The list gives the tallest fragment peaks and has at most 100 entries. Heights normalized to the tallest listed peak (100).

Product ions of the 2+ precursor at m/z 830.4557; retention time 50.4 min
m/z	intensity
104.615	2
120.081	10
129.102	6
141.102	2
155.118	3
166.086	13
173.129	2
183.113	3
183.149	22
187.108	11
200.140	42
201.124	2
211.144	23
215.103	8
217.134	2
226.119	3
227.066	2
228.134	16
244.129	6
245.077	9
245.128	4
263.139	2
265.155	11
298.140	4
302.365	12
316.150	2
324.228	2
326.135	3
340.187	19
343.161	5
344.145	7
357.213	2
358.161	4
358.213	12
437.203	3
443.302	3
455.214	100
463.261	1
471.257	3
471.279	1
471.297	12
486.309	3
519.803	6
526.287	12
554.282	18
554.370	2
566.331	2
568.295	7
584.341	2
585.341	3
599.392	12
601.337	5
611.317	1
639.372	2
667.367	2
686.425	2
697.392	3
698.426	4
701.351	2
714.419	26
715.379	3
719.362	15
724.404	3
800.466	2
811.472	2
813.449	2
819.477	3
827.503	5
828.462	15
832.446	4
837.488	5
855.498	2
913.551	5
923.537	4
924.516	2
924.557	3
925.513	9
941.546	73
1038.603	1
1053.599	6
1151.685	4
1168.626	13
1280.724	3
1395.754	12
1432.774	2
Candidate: NIDKPFLLPIEDVF
Est. probability: 99%
Formula: C80H122N16O22 | Calculated monoisotopic mass: 1658.8920 Da | Precursor mass error: +2.9 ppm | Share of listed intensity explained: 61% | Backbone bonds with an ion: 11 of 13 | Protein match: Elongation factor Tu (tuf1, Q5ZYP5) | Protein positions: 208-221 | Specificity: one end was not made by the enzyme | Stretches of unproven order: N1-I2, P5-F6
Ions assigned: imm(F) at 120.081 | y1 at 166.086 | a2 at 200.140 | b2 at 228.134 | y2 at 265.155 | internal LLP at 324.228 | b3-NH3 at 326.135 | internal PIE at 340.187 | b3 at 343.161 | internal EDV at 344.145 | internal IDK at 357.213 | internal IED at 358.161 | internal PFL at 358.213 | internal PIED at 455.214 | b4 at 471.257 | b8²⁺ at 471.279 | internal PFLL at 471.297 | internal KPFL at 486.309 | b9²⁺ at 519.803 | internal PIEDV at 554.282 | y6-H2O at 701.351 | b6 at 715.379 | y6 at 719.362 | a7 at 800.466 | b7 at 828.462 | y7 at 832.446 | a8 at 913.551 | b8-H2O at 923.537 | b8-NH3 at 924.516 | b8 at 941.546 | b9 at 1038.603 | b10 at 1151.685 | b11 at 1280.724 | b12 at 1395.754 | y12 at 1432.774

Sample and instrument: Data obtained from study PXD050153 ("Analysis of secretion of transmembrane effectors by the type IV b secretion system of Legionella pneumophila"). Sample: Legionella pneumophila. Enzyme used for proteolysis: trypsin. MS/MS on Q Exactive, fragmentation by HCD.